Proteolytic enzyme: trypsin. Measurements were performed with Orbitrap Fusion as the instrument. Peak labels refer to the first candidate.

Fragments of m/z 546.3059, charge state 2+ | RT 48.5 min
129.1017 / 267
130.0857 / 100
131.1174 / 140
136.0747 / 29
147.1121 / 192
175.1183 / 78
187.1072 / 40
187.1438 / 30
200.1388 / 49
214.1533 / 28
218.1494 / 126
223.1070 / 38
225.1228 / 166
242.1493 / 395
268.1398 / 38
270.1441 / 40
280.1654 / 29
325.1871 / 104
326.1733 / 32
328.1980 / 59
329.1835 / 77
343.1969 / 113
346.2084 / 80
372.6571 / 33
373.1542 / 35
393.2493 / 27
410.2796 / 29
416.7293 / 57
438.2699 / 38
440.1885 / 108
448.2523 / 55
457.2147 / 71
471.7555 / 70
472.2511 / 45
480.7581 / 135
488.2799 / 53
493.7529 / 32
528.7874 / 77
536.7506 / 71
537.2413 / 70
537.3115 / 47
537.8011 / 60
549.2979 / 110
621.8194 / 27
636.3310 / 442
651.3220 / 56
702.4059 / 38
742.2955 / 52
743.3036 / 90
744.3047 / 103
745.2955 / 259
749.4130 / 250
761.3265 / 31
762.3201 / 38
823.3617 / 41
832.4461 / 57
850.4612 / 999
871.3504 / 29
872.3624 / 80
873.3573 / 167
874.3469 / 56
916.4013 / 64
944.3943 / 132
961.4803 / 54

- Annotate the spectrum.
  850.4612 y8; 636.3310 y6; 242.1493 b2; 749.4130 y7; 225.1228 b2-NH3; 480.7581 y9-H2O 2+; 343.1969 b3; 549.2979 y5; 325.1871 b3-H2O; 175.1183 y1; 416.7293 y8-H2O 2+; 832.4461 y8-H2O; 448.2523 y4; 438.2699 b4-H2O; 326.1733 b3-NH3; 214.1533 a2

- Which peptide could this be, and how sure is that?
  IQTISTTATR [99%]

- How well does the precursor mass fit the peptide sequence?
  The theoretical m/z is 546.3064, which gives an error of -0.9 ppm.

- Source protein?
  Lactonase family protein (WMQ36_11125, A0ABV1D538, Enterocloster hominis), residues 232 to 241.